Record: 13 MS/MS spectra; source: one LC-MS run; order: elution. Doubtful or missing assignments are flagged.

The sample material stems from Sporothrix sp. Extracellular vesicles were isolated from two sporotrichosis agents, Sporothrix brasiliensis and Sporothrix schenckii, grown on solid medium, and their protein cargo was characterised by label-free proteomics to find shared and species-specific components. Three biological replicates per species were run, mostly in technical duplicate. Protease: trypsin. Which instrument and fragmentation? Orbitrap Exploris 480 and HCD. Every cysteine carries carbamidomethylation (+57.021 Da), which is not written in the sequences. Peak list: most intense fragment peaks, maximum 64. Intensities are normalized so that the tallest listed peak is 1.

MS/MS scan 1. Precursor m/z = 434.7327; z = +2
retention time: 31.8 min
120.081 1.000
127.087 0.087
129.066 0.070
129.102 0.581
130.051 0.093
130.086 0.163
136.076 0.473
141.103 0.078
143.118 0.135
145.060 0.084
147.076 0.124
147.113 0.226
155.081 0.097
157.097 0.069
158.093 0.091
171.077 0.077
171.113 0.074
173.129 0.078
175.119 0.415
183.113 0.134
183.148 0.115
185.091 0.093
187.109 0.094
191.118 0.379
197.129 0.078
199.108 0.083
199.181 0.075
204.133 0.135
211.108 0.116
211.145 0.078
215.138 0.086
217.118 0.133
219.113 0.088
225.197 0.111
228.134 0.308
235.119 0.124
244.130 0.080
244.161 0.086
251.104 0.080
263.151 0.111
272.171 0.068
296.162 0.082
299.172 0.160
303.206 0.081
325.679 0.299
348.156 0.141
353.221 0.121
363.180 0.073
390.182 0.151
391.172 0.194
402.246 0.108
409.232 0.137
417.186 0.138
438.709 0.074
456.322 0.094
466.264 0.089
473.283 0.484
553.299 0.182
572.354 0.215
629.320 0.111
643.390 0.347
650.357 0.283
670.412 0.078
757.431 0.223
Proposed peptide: FAPSYVGK
Assignment confidence: 99%
Chemical formula: C42H61N9O11 | Bond coverage: 6 of 7
Marked peaks: 120.081 = immonium F | 129.102 = y1-H2O | 130.086 = y1-NH3 | 136.076 = immonium Y | 147.113 = y1 | 187.109 = y2-NH3 | 191.118 = a2 | 204.133 = y2 | 219.113 = b2 | 303.206 = y3 | 325.679 = y6(2+) | 348.156 = PSY internal | 466.264 = y4 | 553.299 = y5 | 650.357 = y6

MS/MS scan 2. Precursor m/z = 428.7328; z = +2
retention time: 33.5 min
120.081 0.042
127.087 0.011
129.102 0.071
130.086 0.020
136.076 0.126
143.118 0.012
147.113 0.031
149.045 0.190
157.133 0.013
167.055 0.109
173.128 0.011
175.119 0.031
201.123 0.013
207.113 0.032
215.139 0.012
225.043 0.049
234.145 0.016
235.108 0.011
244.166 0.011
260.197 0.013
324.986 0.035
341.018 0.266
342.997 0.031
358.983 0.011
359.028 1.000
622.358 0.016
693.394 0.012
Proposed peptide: YAAYQLK
Assignment confidence: 90%
Chemical formula: C41H61N9O11 | Bond coverage: 4 of 6
Marked peaks: 129.102 = y1-H2O | 130.086 = y1-NH3 | 136.076 = immonium Y | 147.113 = y1 | 207.113 = a2 | 235.108 = b2 | 260.197 = y2 | 622.358 = y5 | 693.394 = y6

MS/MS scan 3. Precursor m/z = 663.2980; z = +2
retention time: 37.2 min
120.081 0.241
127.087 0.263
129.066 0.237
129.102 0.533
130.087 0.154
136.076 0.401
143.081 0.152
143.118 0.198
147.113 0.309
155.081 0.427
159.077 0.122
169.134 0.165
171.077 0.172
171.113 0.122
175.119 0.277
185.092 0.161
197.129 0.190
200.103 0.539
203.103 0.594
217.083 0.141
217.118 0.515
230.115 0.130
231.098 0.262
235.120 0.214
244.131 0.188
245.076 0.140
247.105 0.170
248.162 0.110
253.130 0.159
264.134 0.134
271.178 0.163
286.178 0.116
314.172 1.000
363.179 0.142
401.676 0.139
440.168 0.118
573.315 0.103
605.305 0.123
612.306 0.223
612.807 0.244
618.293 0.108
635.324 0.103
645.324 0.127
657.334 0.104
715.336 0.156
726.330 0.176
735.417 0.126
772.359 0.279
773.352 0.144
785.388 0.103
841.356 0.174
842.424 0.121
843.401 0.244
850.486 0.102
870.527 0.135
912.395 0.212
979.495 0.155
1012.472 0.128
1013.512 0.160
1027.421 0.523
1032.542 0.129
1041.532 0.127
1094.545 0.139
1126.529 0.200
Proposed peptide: AGAVDADFSDETK
Assignment confidence: 99%
Chemical formula: C55H84N14O24 | Bond coverage: 8 of 12
Marked peaks: 120.081 = immonium F | 129.066 = b2 | 129.102 = y1-H2O | 130.087 = y1-NH3 | 147.113 = y1 | 200.103 = b3 | 248.162 = y2 | 726.330 = y6 | 841.356 = y7 | 912.395 = y8 | 1027.421 = y9

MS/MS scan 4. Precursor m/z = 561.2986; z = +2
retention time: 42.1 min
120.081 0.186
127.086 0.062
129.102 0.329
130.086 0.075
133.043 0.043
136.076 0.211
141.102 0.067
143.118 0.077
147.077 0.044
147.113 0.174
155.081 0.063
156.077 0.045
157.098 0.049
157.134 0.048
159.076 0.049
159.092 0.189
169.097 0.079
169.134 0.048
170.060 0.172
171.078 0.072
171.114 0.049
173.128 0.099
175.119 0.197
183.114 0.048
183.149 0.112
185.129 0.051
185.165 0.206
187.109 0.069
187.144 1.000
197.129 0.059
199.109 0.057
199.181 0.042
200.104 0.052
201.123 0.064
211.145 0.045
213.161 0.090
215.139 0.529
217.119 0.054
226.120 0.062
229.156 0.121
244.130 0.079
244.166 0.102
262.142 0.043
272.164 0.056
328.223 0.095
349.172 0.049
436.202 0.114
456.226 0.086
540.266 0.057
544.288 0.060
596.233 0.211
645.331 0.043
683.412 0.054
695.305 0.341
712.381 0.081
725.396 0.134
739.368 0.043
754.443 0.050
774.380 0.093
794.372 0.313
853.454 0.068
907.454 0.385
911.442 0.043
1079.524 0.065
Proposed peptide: TLLVVCSSDK
Assignment confidence: 99%
Chemical formula: C47H84N12O17S | Bond coverage: 8 of 9
Marked peaks: 129.102 = y1-H2O | 130.086 = y1-NH3 | 133.043 = immonium C(cam) | 147.113 = y1 | 185.165 = LV-CO internal | 187.144 = a2 | 197.129 = b2-H2O | 213.161 = LV internal | 215.139 = b2 | 244.130 = y2-H2O | 262.142 = y2 | 328.223 = b3 | 349.172 = y3 | 436.202 = y4 | 596.233 = y5 | 695.305 = y6 | 794.372 = y7 | 907.454 = y8

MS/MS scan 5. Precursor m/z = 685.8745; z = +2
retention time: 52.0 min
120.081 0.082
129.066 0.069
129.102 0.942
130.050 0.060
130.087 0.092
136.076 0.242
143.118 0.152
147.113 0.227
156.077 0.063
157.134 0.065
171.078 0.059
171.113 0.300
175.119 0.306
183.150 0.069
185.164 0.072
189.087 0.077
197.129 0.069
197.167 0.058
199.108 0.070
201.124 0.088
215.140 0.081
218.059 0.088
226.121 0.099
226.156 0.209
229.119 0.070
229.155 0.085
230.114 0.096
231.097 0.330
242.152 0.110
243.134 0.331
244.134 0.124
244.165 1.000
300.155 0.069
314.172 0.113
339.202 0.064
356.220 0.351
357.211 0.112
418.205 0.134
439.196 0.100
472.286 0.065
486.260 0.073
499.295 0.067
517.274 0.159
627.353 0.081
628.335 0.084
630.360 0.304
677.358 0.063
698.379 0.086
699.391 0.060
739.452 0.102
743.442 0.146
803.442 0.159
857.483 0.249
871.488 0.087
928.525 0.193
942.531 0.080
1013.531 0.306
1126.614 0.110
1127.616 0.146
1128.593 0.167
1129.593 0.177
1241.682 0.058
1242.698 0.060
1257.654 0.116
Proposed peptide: IGANSANILVQDR
Assignment confidence: 99%
Chemical formula: C57H99N19O20 | Bond coverage: 10 of 12
Marked peaks: 143.118 = a2 | 171.113 = b2 | 175.119 = y1 | 242.152 = b3 | 418.205 = y3 | 517.274 = y4 | 630.360 = y5 | 677.358 = p-NH3(2+) | 743.442 = y6 | 857.483 = y7 | 928.525 = y8 | 1129.593 = y10 | 1257.654 = y12

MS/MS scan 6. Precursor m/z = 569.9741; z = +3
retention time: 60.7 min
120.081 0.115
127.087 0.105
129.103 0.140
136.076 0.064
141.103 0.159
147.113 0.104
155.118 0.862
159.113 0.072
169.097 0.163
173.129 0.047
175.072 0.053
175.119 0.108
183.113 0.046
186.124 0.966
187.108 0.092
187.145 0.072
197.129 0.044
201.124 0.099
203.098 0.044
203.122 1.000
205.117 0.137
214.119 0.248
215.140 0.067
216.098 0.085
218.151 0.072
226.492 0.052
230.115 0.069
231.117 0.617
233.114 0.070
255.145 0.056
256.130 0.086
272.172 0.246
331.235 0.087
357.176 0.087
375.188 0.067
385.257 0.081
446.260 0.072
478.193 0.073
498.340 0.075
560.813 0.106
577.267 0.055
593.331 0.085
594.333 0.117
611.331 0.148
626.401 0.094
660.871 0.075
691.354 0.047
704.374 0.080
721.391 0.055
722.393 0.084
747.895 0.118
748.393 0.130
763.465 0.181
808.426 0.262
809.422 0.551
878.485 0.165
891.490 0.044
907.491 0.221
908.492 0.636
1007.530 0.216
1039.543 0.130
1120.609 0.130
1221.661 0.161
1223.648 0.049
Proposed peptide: NVSSVTLEDHQILPR
Assignment confidence: 99%
Chemical formula: C73H122N22O25 | Bond coverage: 13 of 14
Marked peaks: 175.119 = y1 | 186.124 = a2 | 214.119 = b2 | 255.145 = y2-NH3 | 272.172 = y2 | 375.188 = SSVT internal | 385.257 = y3 | 498.340 = y4 | 560.813 = y9(2+) | 611.331 = y10(2+) | 626.401 = y5 | 660.871 = y11(2+) | 704.374 = y12(2+) | 747.895 = y13(2+) | 748.393 = y13(2+) isotope | 763.465 = y6 | 878.485 = y7 | 1007.530 = y8 | 1120.609 = y9 | 1221.661 = y10

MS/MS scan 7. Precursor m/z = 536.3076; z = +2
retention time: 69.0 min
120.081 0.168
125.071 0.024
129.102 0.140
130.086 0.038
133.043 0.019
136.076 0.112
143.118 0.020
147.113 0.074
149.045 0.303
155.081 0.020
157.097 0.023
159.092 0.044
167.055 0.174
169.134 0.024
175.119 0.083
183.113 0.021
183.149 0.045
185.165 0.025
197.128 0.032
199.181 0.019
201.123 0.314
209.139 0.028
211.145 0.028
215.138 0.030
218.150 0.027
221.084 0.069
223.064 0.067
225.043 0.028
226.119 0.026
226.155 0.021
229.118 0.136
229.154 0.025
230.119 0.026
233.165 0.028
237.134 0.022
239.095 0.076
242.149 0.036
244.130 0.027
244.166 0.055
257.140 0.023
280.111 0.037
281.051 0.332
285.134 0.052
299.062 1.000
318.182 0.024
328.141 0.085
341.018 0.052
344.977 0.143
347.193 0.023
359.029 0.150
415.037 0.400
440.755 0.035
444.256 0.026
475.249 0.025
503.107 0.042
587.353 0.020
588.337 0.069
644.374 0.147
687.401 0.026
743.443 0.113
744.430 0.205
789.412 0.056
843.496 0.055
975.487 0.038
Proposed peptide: DLVGVLQEAK
Assignment confidence: 99%
Chemical formula: C47H82N12O16 | Bond coverage: 8 of 9
Marked peaks: 129.102 = y1-H2O | 130.086 = y1-NH3 | 147.113 = y1 | 201.123 = a2 | 218.150 = y2 | 229.118 = b2 | 347.193 = y3 | 475.249 = y4 | 588.337 = y5 | 687.401 = y6 | 744.430 = y7 | 843.496 = y8

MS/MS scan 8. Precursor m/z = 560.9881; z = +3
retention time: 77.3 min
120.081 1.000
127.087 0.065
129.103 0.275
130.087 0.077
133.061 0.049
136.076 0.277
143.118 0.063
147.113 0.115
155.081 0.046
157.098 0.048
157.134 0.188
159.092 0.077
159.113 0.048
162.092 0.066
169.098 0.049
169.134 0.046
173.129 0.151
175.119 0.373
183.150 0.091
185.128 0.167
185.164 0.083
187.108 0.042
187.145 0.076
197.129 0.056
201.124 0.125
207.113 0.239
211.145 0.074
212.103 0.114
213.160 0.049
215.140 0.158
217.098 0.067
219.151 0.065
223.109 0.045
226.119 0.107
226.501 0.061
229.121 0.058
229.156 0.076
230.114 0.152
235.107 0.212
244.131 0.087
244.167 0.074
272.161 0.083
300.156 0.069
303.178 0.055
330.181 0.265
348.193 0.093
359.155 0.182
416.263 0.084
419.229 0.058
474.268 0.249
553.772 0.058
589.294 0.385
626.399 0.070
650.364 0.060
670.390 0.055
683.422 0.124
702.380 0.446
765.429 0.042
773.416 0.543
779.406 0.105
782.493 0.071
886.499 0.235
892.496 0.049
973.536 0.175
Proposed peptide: AIAPNM(ox)TAIVGPLIGAR
Assignment confidence: 90%
Chemical formula: C74H129N21O21S | Bond coverage: 7 of 16
Marked peaks: 157.134 = a2 | 175.119 = y1 | 185.128 = b2 | 303.178 = y3 | 416.263 = y4 | 626.399 = y6 | 683.422 = y7 | 782.493 = y8

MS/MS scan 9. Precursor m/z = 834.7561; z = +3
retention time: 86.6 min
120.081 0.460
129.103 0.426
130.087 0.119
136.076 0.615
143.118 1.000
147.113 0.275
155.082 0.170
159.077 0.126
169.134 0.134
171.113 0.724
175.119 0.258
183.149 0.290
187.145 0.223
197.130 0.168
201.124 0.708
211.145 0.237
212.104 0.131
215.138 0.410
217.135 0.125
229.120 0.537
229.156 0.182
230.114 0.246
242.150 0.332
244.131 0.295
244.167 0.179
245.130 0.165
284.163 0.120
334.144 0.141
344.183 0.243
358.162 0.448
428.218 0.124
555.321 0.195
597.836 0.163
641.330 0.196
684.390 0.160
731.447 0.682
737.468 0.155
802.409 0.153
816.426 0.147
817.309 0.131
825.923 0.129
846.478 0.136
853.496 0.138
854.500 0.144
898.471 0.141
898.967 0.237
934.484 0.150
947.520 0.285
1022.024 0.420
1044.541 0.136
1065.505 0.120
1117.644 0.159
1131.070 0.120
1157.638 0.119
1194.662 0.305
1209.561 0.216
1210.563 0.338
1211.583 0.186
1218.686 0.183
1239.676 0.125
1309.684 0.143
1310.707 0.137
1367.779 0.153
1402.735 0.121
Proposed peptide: GLASSGYAPEHDVTGITDPFLQVK
Assignment confidence: 90%
Chemical formula: C112H172N28O37 | Bond coverage: 10 of 23
Marked peaks: 120.081 = immonium F | 129.103 = y1-H2O | 130.087 = y1-NH3 | 136.076 = immonium Y | 143.118 = a2 | 147.113 = y1 | 171.113 = b2 | 229.156 = y2-NH3 | 242.150 = b3 | 244.167 = y4(2+) | 731.447 = y6 | 846.478 = y7 | 898.471 = y16(2+) | 898.967 = y16(2+) isotope | 947.520 = y8 | 1117.644 = y10 | 1131.070 = y21(2+) | 1218.686 = y11

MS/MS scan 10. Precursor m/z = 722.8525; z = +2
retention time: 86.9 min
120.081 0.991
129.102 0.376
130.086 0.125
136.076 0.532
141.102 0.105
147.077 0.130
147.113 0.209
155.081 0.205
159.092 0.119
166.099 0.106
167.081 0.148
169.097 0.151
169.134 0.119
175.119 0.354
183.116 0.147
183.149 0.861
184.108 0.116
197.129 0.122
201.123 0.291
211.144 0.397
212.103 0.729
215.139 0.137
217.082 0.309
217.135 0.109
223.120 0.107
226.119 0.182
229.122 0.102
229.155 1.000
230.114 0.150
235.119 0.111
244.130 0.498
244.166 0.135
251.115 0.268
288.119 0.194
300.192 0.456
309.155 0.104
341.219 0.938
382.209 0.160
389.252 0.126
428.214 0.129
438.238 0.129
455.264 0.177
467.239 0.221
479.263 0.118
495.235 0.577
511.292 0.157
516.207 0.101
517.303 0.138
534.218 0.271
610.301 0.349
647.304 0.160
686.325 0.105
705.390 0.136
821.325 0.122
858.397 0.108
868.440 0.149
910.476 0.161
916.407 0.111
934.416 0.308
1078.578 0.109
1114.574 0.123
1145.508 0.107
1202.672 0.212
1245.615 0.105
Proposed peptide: QAMGFFLTNYPR
Assignment confidence: 60%
Runners-up: something else, 40%
Marked peaks: 120.081 = immonium F | 136.076 = immonium Y | 175.119 = y1 | 382.209 = y6(2+) | 910.476 = y7 | 1114.574 = y9 | 1245.615 = y10

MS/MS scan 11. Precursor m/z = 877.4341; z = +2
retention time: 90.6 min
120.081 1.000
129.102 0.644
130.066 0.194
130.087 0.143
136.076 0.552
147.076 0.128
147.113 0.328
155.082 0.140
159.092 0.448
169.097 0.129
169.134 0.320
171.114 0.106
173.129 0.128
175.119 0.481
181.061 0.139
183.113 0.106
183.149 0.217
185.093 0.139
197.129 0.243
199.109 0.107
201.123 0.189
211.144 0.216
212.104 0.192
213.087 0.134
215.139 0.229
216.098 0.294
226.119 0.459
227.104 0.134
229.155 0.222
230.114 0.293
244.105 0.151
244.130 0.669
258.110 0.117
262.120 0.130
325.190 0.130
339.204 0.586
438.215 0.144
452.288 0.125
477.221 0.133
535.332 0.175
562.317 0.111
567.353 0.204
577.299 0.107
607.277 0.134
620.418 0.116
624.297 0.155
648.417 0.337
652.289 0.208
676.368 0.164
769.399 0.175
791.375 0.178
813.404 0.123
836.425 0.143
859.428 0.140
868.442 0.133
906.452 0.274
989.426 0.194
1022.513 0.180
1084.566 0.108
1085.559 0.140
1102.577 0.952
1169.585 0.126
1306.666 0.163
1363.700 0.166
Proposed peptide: WGFGGFPVTENGTLGSK
Assignment confidence: 99%
Chemical formula: C81H116N20O24 | Bond coverage: 8 of 16
Marked peaks: 120.081 = immonium F | 129.102 = y1-H2O | 130.087 = y1-NH3 | 147.113 = y1 | 159.092 = immonium W | 244.105 = b2 | 262.120 = GFG internal | 562.317 = y6 | 624.297 = a6 | 652.289 = b6 | 676.368 = y7 | 906.452 = y9 | 1084.566 = y11-H2O | 1085.559 = y11-NH3 | 1102.577 = y11 | 1306.666 = y13 | 1363.700 = y14

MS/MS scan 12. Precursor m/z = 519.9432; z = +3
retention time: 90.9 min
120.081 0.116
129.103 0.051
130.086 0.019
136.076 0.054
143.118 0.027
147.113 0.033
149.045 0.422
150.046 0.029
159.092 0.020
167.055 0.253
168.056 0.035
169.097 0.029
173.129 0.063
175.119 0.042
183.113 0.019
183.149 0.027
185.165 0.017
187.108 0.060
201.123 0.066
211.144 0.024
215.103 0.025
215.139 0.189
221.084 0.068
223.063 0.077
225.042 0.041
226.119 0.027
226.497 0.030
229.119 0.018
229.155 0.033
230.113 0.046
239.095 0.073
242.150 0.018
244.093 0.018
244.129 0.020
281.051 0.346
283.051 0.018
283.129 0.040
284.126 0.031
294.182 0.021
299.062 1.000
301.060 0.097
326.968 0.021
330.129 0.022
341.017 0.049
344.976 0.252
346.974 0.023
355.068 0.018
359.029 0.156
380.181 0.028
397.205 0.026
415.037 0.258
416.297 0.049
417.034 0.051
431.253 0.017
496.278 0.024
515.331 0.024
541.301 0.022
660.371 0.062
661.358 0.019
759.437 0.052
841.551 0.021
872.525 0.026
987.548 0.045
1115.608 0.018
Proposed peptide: VDDLQDLVEDLRK
Assignment confidence: 90%
Chemical formula: C66H112N18O25 | Bond coverage: 9 of 12
Marked peaks: 129.103 = y1-H2O | 130.086 = y1-NH3 | 147.113 = y1 | 187.108 = a2 | 215.103 = b2 | 330.129 = b3 | 416.297 = y3 | 660.371 = y5 | 759.437 = y6 | 872.525 = y7 | 987.548 = y8 | 1115.608 = y9

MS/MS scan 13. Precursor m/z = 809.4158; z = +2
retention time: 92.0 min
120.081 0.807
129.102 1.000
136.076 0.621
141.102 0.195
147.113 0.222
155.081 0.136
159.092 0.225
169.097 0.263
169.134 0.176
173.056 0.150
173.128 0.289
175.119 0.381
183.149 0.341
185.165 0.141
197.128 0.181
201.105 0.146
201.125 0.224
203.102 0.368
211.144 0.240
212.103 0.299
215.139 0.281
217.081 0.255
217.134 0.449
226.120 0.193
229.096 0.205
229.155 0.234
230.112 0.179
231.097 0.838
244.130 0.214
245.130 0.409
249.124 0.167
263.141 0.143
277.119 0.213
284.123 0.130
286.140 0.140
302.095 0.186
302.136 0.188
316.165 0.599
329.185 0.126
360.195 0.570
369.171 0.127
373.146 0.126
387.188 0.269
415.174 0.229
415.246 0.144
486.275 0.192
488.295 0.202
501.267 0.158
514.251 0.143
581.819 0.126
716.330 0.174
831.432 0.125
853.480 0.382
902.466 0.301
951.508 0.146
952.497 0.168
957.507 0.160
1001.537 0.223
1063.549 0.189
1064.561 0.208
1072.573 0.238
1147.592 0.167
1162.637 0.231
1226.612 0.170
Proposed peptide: TEAPFAVADDLKPML
Assignment confidence: 99%
Chemical formula: C73H116N16O23S | Bond coverage: 9 of 14
Marked peaks: 120.081 = immonium F | 203.102 = a2 | 231.097 = b2 | 245.130 = y2-H2O | 263.141 = y2 | 284.123 = b3-H2O | 286.140 = VAD internal | 302.136 = b3 | 316.165 = APF internal | 360.195 = y3 | 486.275 = PFAVA internal | 488.295 = y4 | 501.267 = y9(2+) | 831.432 = y7 | 902.466 = y8 | 1001.537 = y9 | 1072.573 = y10